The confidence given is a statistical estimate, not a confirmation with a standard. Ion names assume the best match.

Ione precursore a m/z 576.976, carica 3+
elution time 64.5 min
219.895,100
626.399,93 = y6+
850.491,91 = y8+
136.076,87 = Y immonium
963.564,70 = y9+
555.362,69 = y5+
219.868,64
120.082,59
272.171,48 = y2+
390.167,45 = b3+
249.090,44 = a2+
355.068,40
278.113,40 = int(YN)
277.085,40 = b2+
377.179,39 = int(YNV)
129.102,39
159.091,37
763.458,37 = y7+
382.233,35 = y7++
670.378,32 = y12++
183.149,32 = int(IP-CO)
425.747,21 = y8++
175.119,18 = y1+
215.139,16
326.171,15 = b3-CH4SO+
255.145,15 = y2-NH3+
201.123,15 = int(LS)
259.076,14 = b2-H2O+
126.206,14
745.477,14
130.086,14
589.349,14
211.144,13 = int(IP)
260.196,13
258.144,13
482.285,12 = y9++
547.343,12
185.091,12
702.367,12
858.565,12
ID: M(+15.99)EIYNVLSHAGLIPR - secure, 99%
Modifications: oxidation on M1 | Chemical formula: C77H125N21O22S | Matched intensity: 66% | Backbone bonds with an ion: 9 of 14 | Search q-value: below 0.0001

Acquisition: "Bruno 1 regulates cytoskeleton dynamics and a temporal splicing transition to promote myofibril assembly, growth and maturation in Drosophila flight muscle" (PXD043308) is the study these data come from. The sample was taken from Drosophila melanogaster. Recorded for this sample: material: flight muscle. Protease: trypsin. Instrument: Q Exactive HF, HCD.